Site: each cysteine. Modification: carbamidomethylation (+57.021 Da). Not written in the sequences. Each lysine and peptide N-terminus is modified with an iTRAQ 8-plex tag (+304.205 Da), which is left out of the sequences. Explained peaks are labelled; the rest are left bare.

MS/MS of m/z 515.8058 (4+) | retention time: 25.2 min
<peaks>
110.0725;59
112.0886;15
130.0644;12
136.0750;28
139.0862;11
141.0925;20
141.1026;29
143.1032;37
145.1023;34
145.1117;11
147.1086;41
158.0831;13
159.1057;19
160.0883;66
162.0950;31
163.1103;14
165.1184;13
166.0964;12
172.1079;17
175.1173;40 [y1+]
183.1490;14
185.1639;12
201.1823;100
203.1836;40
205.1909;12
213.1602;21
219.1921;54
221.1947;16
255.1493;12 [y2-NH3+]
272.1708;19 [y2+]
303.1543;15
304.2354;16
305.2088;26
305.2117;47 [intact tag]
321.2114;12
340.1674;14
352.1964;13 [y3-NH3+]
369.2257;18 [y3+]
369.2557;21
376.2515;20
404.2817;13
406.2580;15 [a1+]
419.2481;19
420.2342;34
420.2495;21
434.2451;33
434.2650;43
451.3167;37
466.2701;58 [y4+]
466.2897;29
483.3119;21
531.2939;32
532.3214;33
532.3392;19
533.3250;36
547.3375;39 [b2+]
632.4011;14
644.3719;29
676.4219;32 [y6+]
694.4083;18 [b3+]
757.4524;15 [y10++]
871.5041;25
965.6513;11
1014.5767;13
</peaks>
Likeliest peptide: ELFEKEPLPPPR
How sure: 99%
Other candidates: none found
Chemical formula: C82[13C]14H154N22[15N]2O25
Precursor error: +0.7 ppm
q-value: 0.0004
Stretches of unproven order: E1-L2, E4-E6, P7-L8

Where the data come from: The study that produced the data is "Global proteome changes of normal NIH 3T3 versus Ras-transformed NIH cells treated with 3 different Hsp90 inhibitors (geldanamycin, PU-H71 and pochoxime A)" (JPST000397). This one is from Mus musculus. Experimental condition: material: cultured fibroblast cells; time: 24 h treatment; medium: DMEM with 10% fetal bovine serum; mixed in run: normal NIH-3T3 and Ras-transformed NIH-3T3 cells treated with vehicle (DMSO), geldanamycin, PU-H71 or pochoxime A. The proteins underwent trypsin digestion. Recorded on TripleTOF 5600.